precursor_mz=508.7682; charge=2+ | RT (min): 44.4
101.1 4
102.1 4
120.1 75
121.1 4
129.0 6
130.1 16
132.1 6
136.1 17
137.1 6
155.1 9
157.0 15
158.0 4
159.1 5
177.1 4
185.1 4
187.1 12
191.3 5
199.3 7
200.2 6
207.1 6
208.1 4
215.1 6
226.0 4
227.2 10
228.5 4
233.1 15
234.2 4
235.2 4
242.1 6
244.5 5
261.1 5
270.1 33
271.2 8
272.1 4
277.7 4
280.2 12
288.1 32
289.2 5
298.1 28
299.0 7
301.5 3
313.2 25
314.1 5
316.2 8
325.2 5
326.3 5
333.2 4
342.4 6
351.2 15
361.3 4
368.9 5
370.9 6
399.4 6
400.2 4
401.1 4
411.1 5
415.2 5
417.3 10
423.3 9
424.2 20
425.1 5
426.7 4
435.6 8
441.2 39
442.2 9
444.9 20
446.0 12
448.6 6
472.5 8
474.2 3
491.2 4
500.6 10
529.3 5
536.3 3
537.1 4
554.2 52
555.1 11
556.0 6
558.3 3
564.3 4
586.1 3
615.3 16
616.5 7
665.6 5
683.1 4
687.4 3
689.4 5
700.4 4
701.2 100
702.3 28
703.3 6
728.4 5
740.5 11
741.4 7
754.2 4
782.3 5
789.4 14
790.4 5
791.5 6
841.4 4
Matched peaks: 120.1 is immonium F, 155.1 is y1, 159.1 is immonium W, 226.0 is y2, 288.1 is a2, 298.1 is b2-H2O, 313.2 is y3, 316.2 is b2, 351.2 is y6++, 423.3 is y4-H2O, 424.2 is y4-NH3, 425.1 is y4-NH3 isotope, 441.2 is y4, 442.2 is y4 isotope, 536.3 is y5-H2O, 554.2 is y5, 555.1 is y5 isotope, 558.3 is b4-H2O, 701.2 is y6, 702.3 is y6 isotope
Hits:
1. EWFLQSAK[+8.0142]	near certain
Calculated monoisotopic mass: 1015.5218 Da
Precursor mass error: +0.0 ppm
Cleavages seen: 6 of 7
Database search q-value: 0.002
Precursor neutral mass: 1015.522 Da
Stretches of unproven order: E1-W2

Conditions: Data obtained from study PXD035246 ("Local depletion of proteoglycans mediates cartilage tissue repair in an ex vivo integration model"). In terms of species, the sample is from Sus scrofa domesticus. Explants homogenized in Tris with inhibitors, reduced with DTT, alkylated with iodoacetamide, GuHCl resuspension, trypsin digestion, C18 SPE; nanoLC on 50 cm EASY-Spray C18, 60 min gradient, Orbitrap Fusion Lumos DDA with CID ion-trap MS2. The proteins underwent trypsin digestion. Peptides were fragmented with HCD and the spectra were recorded on Orbitrap Fusion Lumos. Fragment tolerance: 0.5 m/z.